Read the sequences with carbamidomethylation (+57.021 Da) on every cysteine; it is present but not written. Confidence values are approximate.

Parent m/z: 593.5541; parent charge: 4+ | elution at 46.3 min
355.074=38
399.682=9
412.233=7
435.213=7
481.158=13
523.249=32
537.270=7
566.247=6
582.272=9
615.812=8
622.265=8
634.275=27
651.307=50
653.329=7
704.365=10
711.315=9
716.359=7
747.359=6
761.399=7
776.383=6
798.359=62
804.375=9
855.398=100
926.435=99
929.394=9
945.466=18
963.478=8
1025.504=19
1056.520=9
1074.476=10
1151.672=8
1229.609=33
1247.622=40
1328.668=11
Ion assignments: y4 523.249, y5 651.307, y7 855.398, y8 926.435, y9 1025.504, b7 804.375, b11 1247.622, y5-NH3 634.275, b11-H2O 1229.609, b12-H2O 1328.668
Candidate: GVQYLNEIKDSVVAGFQW[+31.9898]ASK
Assignment confidence: possible

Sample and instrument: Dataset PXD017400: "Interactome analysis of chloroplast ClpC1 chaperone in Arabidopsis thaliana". Sample organism: Arabidopsis thaliana. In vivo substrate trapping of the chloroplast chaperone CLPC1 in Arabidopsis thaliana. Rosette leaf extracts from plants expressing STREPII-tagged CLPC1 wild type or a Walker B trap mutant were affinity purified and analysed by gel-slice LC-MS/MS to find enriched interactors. Sample conditions: material: rosette leaf, StrepTactin affinity eluate. Protease used: trypsin. The instrument was Q Exactive.